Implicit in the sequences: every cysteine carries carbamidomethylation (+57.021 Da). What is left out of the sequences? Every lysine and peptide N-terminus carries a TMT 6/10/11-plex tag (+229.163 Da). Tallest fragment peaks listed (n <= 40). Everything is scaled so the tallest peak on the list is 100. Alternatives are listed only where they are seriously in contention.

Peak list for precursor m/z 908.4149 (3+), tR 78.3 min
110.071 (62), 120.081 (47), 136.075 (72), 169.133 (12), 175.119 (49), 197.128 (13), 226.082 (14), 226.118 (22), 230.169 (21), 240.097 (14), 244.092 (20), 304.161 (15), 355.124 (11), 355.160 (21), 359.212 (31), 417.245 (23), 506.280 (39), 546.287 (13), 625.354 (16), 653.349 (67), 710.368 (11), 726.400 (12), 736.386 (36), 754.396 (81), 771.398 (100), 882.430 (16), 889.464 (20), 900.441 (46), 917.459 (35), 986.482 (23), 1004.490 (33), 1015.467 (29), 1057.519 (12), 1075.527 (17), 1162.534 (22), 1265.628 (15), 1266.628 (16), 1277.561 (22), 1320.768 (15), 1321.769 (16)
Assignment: EFFTYSANEQDFDEPQELER - 99%
Chemical formula: C118[13C]4H172N27[15N]O43; Error: -0.3 ppm; Intensity explained: 84%
Matched peaks:
120.081: immonium F
136.075: immonium Y
175.119: y_1
226.082: int(NE-H2O)
226.118: int(PQ)
230.169: cleaved tag
244.092: int(NE)
304.161: y_2
355.160: int(EPQ)
359.212: b_1
417.245: y_3
506.280: b_2
546.287: y_4
625.354: a_3
653.349: b_3
726.400: a_4
736.386: b_4-H2O
754.396: b_4
771.398: y_6
882.430: y_7-H2O
889.464: a_5
900.441: y_7
917.459: b_5
986.482: b_6-H2O
1004.490: b_6
1015.467: y_8
1057.519: b_7-H2O
1075.527: b_7
1162.534: y_9
1277.561: y_10

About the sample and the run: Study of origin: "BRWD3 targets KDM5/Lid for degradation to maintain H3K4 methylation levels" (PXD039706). Species of origin: Drosophila melanogaster. The sample: material: embryos; time: 18-24 h after egg laying; extract: anti-HA immunoprecipitation; mixed conditions: BRWD3-HA IP and Oregon-R control IP, 3 replicates each. Proteins were proteolysed with trypsin. The mass spectrometer used was Orbitrap Fusion, with HCD as the fragmentation method.